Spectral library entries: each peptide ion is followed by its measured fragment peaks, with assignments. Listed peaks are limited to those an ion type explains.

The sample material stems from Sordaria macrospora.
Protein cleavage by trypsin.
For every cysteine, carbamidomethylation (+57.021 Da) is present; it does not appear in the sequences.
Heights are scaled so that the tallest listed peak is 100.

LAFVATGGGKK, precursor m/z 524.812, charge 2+
84.081 4 <imm. K-NH3>; 86.097 38 <imm. L/I>; 120.081 55 <imm. F>;
129.102 10 <y1-H2O>; 130.087 3 <y1-NH3>; 147.113 4 <y1>;
157.133 33 <a2>; 185.128 45 <b2>; 191.118 5 <internal AF-CO>;
219.114 6 <internal AF>; 219.149 32 <internal FV-CO>; 243.146 1 <internal GGK>;
247.144 15 <internal FV>; 300.166 1 <internal GGGK>; 318.181 7 <internal AFV>;
332.196 29 <b3>; 359.215 1 <y8^2>; 423.746 1 <y9-H2O^2>;
431.262 2 <b4>; 432.749 8 <y9^2>; 446.271 13 <y5>;
468.267 5 <y10^2>; 547.320 28 <y6>; 600.345 6 <y7-H2O>;
618.357 100 <y7>; 699.406 3 <y8-H2O>; 717.425 44 <y8>;
864.497 38 <y9>; 935.529 14 <y10>
Estimated probability: 0.99